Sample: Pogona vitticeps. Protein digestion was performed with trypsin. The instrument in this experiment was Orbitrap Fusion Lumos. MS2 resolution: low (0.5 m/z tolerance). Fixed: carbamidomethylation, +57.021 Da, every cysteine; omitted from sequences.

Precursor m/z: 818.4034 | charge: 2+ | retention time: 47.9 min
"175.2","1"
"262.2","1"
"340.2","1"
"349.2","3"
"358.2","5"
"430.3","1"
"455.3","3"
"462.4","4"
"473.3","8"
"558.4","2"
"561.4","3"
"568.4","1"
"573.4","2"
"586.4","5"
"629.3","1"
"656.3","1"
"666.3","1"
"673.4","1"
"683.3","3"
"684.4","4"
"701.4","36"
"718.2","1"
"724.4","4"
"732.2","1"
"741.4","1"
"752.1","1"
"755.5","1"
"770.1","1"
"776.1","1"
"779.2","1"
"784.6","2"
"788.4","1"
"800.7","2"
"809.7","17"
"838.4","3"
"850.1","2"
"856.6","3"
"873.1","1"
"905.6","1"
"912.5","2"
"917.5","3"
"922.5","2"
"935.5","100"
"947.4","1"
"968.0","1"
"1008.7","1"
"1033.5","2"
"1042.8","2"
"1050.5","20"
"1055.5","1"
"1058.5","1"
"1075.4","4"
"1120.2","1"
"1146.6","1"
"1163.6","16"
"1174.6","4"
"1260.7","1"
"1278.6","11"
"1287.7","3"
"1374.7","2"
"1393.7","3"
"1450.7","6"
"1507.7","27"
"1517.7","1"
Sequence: KGGDDLDPNYVLSSR
Match probability: 0.99
Formula: C69H110N20O26 | Calculated monoisotopic mass: 1634.7900 Da | Precursor error: +1.4 ppm | Matched intensity: 86% | Backbone bonds with an ion: 13 of 14 | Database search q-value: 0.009
Marked peaks: 262.2 [y2], 349.2 [y3], 358.2 [b4], 455.3 [b5-18], 462.4 [y4], 473.3 [b5], 558.4 [a6], 561.4 [y5], 586.4 [b6], 683.3 [b7-18], 684.4 [b7-17], 701.4 [b7], 724.4 [y6], 809.7 [prec-18^2+], 838.4 [y7], 912.5 [b9], 917.5 [y8-18], 935.5 [y8], 1050.5 [y9], 1075.4 [b10], 1163.6 [y10], 1174.6 [b11], 1278.6 [y11], 1287.7 [b12], 1374.7 [b13], 1393.7 [y12], 1450.7 [y13], 1507.7 [y14]